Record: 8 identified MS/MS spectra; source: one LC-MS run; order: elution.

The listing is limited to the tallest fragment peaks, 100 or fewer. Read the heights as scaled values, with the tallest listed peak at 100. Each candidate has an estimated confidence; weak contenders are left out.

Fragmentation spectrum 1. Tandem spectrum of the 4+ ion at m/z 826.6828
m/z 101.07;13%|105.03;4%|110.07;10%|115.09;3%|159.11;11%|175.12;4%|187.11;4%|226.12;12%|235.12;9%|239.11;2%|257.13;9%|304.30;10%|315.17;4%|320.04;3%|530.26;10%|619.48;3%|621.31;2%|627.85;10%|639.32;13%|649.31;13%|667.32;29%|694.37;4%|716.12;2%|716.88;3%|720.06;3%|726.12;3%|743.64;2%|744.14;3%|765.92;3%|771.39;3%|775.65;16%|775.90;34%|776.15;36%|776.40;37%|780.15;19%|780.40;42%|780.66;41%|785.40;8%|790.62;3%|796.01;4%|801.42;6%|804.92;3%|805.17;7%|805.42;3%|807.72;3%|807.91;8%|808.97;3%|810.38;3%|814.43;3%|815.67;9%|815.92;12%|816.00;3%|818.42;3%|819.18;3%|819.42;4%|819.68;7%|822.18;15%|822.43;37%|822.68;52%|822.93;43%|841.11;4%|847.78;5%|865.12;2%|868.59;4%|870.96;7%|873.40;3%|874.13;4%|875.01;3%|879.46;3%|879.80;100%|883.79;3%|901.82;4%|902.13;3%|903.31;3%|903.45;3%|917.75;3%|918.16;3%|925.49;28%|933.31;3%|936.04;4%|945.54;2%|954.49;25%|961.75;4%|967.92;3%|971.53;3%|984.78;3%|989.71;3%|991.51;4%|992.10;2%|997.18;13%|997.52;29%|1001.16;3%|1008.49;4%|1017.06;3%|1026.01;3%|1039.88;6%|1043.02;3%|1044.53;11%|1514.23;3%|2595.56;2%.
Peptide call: SVQQSHPTATTTPARPYPELISRPSPPTMR
How sure: fairly high
Other contenders: none found
Interpreted peaks: imm Q = 101.07 | imm H = 110.07 | a2 = 159.11 | y1 = 175.12 | b2 = 187.11 | b3 = 315.17 | b5 = 530.26 | y11^2+ = 627.85 | a6 = 639.32 | b6-H2O = 649.31 | b6 = 667.32 | y28^4+ = 780.15 | y28^4+ iso1 = 780.40 | y28^4+ iso2 = 780.66 | y7 = 785.40 | y29^4+ = 804.92 | y29^4+ iso1 = 805.17 | y29^4+ iso2 = 805.42 | parent-H2O^4+ = 822.18 | y14^2+ = 822.43 | y14^2+ iso1 = 822.93 | y15^2+ = 870.96 | y24^3+ = 879.80 | b17-H2O^2+ = 903.45 | y25^3+ = 925.49 | y26^3+ = 954.49 | y27^3+ = 997.18 | y27^3+ iso1 = 997.52 | y28^3+ = 1039.88

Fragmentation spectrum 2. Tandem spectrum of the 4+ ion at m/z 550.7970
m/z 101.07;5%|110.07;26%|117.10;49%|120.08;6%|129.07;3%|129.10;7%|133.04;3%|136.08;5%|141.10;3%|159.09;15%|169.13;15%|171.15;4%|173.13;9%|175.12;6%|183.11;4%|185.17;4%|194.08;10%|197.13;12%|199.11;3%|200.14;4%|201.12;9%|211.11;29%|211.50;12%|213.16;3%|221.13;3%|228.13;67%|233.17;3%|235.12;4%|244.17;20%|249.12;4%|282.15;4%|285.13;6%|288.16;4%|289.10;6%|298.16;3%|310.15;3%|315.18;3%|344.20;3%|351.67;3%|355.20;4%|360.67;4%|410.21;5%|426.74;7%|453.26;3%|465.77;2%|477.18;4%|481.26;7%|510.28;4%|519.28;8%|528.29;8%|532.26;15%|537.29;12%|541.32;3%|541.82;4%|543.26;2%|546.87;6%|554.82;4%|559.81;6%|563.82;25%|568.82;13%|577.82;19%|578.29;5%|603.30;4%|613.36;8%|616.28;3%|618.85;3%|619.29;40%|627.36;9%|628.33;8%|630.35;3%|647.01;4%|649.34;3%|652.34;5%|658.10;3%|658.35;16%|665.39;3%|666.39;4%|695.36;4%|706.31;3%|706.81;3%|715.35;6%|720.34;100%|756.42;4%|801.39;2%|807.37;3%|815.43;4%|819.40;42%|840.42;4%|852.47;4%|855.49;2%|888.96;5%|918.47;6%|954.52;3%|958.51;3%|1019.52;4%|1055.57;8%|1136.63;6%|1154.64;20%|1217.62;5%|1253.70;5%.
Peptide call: VQPVFHFKPTTVVTSC(+57.02)QPK
How sure: high
Other contenders: none found
Interpreted peaks: imm Q = 101.07 | imm H = 110.07 | imm F = 120.08 | y1-H2O = 129.10 | imm C(cam) = 133.04 | int. PV-CO = 169.13 | int. TV-CO = 173.13 | int. TV-H2O = 183.11 | int. PV = 197.13 | int. PT = 199.11 | a2 = 200.14 | int. TV = 201.12 | b2-NH3 = 211.11 | b2 = 228.13 | y2 = 244.17 | int. FH = 285.13 | int. VTS = 288.16 | int. C(+57.02)Q = 289.10 | y5^2+ = 310.15 | int. PVF = 344.20 | y6-H2O^2+ = 351.67 | y3-NH3 = 355.20 | y6^2+ = 360.67 | y7^2+ = 410.21 | int. TSC(+57.02)Q = 477.18 | int. PVFH = 481.26 | y4 = 532.26 | y5 = 619.29 | int. PVFHF = 628.33 | y17^3+ = 658.35 | y6 = 720.34 | int. PVFHFK = 756.42 | y7-H2O = 801.39 | y14^2+ = 815.43 | y7 = 819.40 | y15^2+ = 888.96 | y8 = 918.47 | y9 = 1019.52 | y11 = 1217.62

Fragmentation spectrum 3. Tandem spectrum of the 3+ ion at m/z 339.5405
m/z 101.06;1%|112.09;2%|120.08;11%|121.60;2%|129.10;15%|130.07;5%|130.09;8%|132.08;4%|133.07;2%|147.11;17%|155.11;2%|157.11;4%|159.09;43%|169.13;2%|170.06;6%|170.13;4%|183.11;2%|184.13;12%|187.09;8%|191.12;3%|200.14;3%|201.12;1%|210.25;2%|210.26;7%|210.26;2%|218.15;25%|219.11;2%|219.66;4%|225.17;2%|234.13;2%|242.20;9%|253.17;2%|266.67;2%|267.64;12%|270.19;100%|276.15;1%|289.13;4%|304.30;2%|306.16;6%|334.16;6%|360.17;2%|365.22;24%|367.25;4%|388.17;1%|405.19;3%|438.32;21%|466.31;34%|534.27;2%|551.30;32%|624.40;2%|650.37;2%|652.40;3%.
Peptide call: RLPVWFAK
How sure: high
Other contenders: none found
Interpreted peaks: imm R-NH3 = 112.09 | imm F = 120.08 | y1-H2O = 129.10 | y1-NH3 = 130.09 | y1 = 147.11 | imm W = 159.09 | y3^2+ = 183.11 | b3^2+ = 184.13 | int. FA-CO = 191.12 | y2-H2O = 200.14 | y2-NH3 = 201.12 | y2 = 218.15 | int. FA = 219.11 | a2 = 242.20 | b2-NH3 = 253.17 | y4-NH3^2+ = 267.64 | b2 = 270.19 | y4^2+ = 276.15 | int. WF-CO = 306.16 | int. WF = 334.16 | y3 = 365.22 | b3 = 367.25 | int. WFA = 405.19 | a4 = 438.32 | b4 = 466.31 | y4-NH3 = 534.27 | y4 = 551.30 | a5 = 624.40 | y5 = 650.37 | b5 = 652.40

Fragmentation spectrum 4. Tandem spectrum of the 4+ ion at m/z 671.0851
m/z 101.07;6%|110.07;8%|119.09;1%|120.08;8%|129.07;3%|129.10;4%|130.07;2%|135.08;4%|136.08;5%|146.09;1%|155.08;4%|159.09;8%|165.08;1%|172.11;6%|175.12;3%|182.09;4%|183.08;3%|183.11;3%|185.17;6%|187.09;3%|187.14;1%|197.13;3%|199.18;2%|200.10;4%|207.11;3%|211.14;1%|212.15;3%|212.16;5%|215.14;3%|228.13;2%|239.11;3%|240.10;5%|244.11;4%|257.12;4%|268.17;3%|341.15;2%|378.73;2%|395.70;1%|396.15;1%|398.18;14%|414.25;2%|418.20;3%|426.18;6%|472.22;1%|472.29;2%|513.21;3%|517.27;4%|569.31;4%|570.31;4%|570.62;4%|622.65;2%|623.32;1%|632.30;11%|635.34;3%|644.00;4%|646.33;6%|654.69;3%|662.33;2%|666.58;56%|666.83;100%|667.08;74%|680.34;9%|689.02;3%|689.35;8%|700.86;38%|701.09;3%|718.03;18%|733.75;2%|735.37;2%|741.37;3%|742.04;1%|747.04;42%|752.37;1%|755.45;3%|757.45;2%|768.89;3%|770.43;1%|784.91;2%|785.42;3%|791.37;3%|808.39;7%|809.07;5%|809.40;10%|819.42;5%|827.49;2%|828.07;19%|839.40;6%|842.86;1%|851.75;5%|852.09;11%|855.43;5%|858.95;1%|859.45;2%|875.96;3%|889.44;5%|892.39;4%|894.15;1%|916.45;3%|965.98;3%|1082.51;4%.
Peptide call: QAGWSSQARPPDPLC(+57.02)LC(+57.02)REPLSR
How sure: high
Other contenders: none found
Interpreted peaks: a1 = 101.07 | int. AG = 129.07 | imm W = 159.09 | a2 = 172.11 | y1 = 175.12 | b2-H2O = 182.09 | b2-NH3 = 183.08 | b2 = 200.10 | int. PL = 211.14 | y4-NH3^2+ = 228.13 | b3-H2O = 239.11 | b3-NH3 = 240.10 | int. GW = 244.11 | b3 = 257.12 | b4-NH3 = 426.18 | y4 = 472.29 | b5-NH3 = 513.21 | y14^3+ = 570.62 | y15^3+ = 622.65 | b12-H2O^2+ = 632.30 | y16^3+ = 646.33 | parent-H2O^4+ = 666.58 | parent-NH3^4+ = 666.83 | parent-NH3^4+ iso1 = 667.08 | y17^3+ = 689.02 | y11^2+ = 700.86 | y18^3+ = 718.03 | y19^3+ = 747.04 | y20^3+ = 809.07 | y20^3+ iso1 = 809.40 | y21^3+ = 828.07 | y22^3+ = 851.75 | y22^3+ iso1 = 852.09 | y14^2+ = 855.43

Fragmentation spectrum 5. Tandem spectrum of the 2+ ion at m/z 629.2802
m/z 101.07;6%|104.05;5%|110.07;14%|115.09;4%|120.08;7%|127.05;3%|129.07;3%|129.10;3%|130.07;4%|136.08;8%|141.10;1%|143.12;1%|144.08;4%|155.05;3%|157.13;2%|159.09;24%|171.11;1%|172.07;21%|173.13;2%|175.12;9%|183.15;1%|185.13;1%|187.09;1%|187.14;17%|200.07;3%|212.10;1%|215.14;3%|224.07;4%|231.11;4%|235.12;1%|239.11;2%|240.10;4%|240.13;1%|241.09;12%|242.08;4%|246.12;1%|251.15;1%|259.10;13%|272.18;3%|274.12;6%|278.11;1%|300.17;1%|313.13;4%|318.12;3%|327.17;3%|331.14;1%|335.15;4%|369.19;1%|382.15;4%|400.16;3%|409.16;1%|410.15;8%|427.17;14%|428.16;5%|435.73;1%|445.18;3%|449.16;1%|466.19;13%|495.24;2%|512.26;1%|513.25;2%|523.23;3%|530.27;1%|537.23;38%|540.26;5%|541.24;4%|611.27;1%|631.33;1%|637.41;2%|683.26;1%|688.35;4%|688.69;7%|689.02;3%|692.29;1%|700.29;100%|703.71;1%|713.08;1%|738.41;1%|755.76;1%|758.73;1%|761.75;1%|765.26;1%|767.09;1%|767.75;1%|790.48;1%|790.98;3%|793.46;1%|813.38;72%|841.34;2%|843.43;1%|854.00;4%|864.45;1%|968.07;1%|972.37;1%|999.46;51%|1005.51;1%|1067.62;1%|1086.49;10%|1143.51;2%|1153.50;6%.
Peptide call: NGSWLYAMC(+57.02)R
How sure: high
Other contenders: none found
Interpreted peaks: imm M = 104.05 | imm Y = 136.08 | a2 = 144.08 | b2-NH3 = 155.05 | imm W = 159.09 | b2 = 172.07 | y1 = 175.12 | a3 = 231.11 | b3-H2O = 241.09 | b3-NH3 = 242.08 | int. SW-CO = 246.12 | b3 = 259.10 | int. WL-CO = 272.18 | int. SW = 274.12 | int. WL = 300.17 | int. GSW-H2O = 313.13 | y2-NH3 = 318.12 | int. GSW = 331.14 | y2 = 335.15 | b4-H2O = 427.17 | b4-NH3 = 428.16 | b4 = 445.18 | y3-NH3 = 449.16 | y3 = 466.19 | y4 = 537.23 | b5-H2O = 540.26 | b5-NH3 = 541.24 | y5-NH3 = 683.26 | y5 = 700.29 | y6 = 813.38 | y7 = 999.46 | y8 = 1086.49 | y9 = 1143.51

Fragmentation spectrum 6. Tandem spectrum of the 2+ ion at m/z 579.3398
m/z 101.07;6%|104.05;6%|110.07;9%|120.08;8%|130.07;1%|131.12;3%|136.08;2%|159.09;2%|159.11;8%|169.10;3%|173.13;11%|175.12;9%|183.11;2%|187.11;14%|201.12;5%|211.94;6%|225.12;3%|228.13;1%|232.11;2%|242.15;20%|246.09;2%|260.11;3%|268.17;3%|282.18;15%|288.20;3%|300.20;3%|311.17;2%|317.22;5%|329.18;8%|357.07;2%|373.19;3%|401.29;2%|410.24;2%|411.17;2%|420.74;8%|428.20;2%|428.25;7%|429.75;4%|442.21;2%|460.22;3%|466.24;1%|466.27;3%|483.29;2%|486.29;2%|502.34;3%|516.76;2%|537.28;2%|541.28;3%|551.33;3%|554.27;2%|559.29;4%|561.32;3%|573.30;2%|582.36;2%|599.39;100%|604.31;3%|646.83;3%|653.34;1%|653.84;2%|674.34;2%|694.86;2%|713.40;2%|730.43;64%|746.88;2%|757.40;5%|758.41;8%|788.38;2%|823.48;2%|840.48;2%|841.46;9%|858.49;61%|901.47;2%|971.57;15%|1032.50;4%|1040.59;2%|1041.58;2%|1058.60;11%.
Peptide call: VSIQMPTIIR
How sure: high
Other contenders: none found
Interpreted peaks: imm Q = 101.07 | imm M = 104.05 | a2 = 159.11 | b2-H2O = 169.10 | int. SI-CO = 173.13 | y1 = 175.12 | int. SI-H2O = 183.11 | b2 = 187.11 | int. SI = 201.12 | int. QM-CO = 232.11 | int. IQ = 242.15 | int. QM = 260.11 | b3-H2O = 282.18 | y2 = 288.20 | y5^2+ = 300.20 | int. SIQ-H2O = 311.17 | int. SIQ = 329.18 | int. IQM = 373.19 | y3 = 401.29 | b4-H2O = 410.24 | y7-H2O^2+ = 420.74 | b4 = 428.25 | y7^2+ = 429.75 | int. SIQM = 460.22 | y8^2+ = 486.29 | y4 = 502.34 | b5-H2O = 541.28 | b5 = 559.29 | y5-NH3 = 582.36 | y5 = 599.39 | y6-NH3 = 713.40 | y6 = 730.43 | y7-H2O = 840.48 | y7-NH3 = 841.46 | y7 = 858.49 | y8 = 971.57 | y9-H2O = 1040.59 | y9-NH3 = 1041.58 | y9 = 1058.60
Probable co-eluting peptide: MNAEFIMLNHFSQR (3+, m/z 579.94): b2 = 246.09 | y4 = 537.28 | y5 = 674.34 | y6 = 788.38 | y7 = 901.47 | y8 = 1032.50

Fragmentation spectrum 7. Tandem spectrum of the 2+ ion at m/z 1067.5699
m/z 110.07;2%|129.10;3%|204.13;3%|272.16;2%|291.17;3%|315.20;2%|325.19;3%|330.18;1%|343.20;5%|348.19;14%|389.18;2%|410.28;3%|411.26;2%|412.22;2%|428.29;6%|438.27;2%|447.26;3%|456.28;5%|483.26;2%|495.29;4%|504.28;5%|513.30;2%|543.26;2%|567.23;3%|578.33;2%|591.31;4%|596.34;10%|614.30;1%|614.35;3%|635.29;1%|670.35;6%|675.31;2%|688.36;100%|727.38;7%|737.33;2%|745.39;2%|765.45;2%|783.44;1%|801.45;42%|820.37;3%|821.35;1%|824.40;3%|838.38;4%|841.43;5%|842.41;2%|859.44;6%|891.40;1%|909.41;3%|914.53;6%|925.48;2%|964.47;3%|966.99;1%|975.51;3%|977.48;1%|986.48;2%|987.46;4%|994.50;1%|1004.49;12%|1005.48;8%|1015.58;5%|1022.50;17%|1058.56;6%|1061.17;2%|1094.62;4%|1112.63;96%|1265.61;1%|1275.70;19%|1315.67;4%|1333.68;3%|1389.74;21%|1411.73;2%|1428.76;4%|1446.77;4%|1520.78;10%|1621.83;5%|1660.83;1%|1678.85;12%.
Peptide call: LATGLGTMNYPTILPSGVGSGK
How sure: high
Other contenders: none found
Interpreted peaks: y1-H2O = 129.10 | y2 = 204.13 | int. TGL = 272.16 | y3 = 291.17 | a4 = 315.20 | b4-H2O = 325.19 | y4-H2O = 330.18 | b4 = 343.20 | y4 = 348.19 | int. ILPS = 411.26 | a5 = 428.29 | b5-H2O = 438.27 | y5 = 447.26 | b5 = 456.28 | b6-H2O = 495.29 | y6 = 504.28 | b6 = 513.30 | y7 = 591.31 | b7-H2O = 596.34 | b7 = 614.35 | y8-H2O = 670.35 | y8 = 688.36 | b8-H2O = 727.38 | b8 = 745.39 | y9-H2O = 783.44 | y9 = 801.45 | b9-H2O = 841.43 | b9-NH3 = 842.41 | b9 = 859.44 | y10 = 914.53 | y20-NH3^2+ = 966.99 | y20^2+ = 975.51 | a10 = 994.50 | b10-H2O = 1004.49 | b10-NH3 = 1005.48 | y11 = 1015.58 | b10 = 1022.50 | parent-H2O^2+ = 1058.56 | y12-H2O = 1094.62 | y12 = 1112.63 | y13 = 1275.70 | b13-H2O = 1315.67 | b13 = 1333.68 | y14 = 1389.74 | b14-H2O = 1428.76 | b14 = 1446.77 | y15 = 1520.78 | y16 = 1621.83 | y17-H2O = 1660.83 | y17 = 1678.85

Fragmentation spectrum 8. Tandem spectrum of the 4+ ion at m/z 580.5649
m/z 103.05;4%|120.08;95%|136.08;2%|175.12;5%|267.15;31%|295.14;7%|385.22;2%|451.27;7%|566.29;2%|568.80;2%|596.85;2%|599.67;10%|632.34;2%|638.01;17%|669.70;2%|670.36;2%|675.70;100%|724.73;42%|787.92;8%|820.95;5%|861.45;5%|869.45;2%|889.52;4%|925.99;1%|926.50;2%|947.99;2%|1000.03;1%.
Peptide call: FFIDRPSTYFRPILDYLR
How sure: high
Other contenders: none found
Interpreted peaks: imm F = 120.08 | imm Y = 136.08 | y1 = 175.12 | a2 = 267.15 | b2 = 295.14 | int. IDR = 385.22 | y3 = 451.27 | y4 = 566.29 | y9^2+ = 596.85 | y14^3+ = 599.67 | y15^3+ = 638.01 | y16^3+ = 675.70 | y17^3+ = 724.73 | y7 = 889.52 | b15-H2O^2+ = 925.99 | b15-H2O^2+ iso1 = 926.50 | y15-NH3^2+ = 947.99

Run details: Source species: Homo sapiens. Sample conditions: strain: U2OS; material: cells; method: Q Exactive HF; fraction: F6. Protease used: trypsin. Fragmentation technique: HCD.